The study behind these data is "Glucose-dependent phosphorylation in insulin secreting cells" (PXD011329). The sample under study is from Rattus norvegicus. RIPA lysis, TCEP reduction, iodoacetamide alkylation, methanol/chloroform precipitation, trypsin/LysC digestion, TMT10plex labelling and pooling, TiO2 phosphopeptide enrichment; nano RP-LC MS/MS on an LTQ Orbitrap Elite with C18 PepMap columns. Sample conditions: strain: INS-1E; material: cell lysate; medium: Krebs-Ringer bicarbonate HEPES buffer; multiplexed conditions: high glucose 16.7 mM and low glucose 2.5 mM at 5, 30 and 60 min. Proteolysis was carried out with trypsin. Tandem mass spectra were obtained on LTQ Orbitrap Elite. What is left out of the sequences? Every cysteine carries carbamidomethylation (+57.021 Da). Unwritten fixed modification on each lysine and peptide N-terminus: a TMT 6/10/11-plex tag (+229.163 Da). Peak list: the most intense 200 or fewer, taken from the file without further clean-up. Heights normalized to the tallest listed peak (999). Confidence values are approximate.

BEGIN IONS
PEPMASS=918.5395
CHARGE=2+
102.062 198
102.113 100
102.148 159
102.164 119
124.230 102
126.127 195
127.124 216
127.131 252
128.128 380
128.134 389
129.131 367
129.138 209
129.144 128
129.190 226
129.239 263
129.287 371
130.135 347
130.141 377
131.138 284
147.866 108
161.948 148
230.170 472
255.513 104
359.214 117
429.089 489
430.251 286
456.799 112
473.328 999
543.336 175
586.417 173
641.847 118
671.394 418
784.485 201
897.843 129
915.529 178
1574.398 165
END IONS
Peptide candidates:
* EALQLMATYLPK [99%]
Chemical formula: C79[13C]8H144N16[15N]2O22S | Calculated monoisotopic mass: 1835.0632 Da | Error: +0.7 ppm | Backbone bonds with an ion: 8 of 11 | Organism: Rattus norvegicus | Order not shown by the fragments: A7-Y9, P11-K12
Ions assigned: 126.127 is tag reporter | 127.124 is tag reporter | 127.131 is tag reporter | 128.128 is tag reporter | 128.134 is tag reporter | 129.131 is tag reporter | 129.138 is tag reporter | 129.144 is tag reporter | 130.135 is tag reporter | 130.141 is tag reporter | 131.138 is tag reporter | 230.170 is whole tag | 359.214 is b1 | 430.251 is b2 | 473.328 is y2 | 543.336 is b3 | 586.417 is y3 | 671.394 is b4 | 784.485 is b5 | 915.529 is b6